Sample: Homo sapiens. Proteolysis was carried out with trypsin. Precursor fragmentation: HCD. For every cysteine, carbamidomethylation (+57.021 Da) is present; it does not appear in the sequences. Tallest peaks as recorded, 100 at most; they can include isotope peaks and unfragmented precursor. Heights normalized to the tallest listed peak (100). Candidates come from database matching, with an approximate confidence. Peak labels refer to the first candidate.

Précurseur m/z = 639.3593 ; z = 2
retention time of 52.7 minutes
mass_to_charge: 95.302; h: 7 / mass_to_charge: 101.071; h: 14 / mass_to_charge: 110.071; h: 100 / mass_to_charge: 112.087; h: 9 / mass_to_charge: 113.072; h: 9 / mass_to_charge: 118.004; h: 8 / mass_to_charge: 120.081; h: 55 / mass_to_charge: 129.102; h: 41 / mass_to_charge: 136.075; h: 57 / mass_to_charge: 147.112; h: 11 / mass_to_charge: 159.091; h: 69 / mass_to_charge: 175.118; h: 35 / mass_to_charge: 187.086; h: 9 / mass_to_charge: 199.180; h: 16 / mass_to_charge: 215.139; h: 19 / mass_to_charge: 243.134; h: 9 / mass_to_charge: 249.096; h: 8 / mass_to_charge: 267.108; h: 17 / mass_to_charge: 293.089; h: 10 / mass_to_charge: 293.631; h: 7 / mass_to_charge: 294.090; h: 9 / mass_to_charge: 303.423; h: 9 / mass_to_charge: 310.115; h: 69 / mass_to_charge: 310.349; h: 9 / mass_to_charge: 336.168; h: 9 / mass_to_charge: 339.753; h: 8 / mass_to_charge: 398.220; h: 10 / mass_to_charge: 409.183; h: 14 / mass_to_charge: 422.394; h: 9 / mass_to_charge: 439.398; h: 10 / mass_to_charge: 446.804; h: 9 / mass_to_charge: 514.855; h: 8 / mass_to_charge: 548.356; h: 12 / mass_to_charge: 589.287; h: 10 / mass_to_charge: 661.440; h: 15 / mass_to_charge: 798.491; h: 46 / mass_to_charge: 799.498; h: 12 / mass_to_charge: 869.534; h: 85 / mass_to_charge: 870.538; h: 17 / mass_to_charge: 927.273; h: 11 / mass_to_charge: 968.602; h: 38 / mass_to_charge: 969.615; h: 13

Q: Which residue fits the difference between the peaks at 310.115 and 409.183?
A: The step is 99.068; valine (V) has residue mass 99.068 and matches it.

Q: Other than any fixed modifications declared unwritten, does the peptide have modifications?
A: Yes, the peptide carries carbamylation on the N-terminus.

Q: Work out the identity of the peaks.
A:
| m/z | ion |
|---|---|
| 175.118 | y1 +R |
| 548.356 | y4 +LFL |
| 661.440 | y5 +L |
| 798.491 | y6 +H |
| 869.534 | y7 +A |
| 968.602 | y8 +V |
| 310.115 | b2 +(+43.01)-EH |
| 409.183 | b3 +V |
| 110.071 | H immonium |
| 112.087 | R-NH3 immonium |
| 120.081 | F immonium |
| 799.498 | y6 M+1 |
| 870.538 | y7 M+1 |

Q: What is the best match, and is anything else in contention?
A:
1) (+43.01)-EHVAHLLFLR, 99%

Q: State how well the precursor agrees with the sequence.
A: We calculate m/z 639.3593, so the error is 0.0 ppm.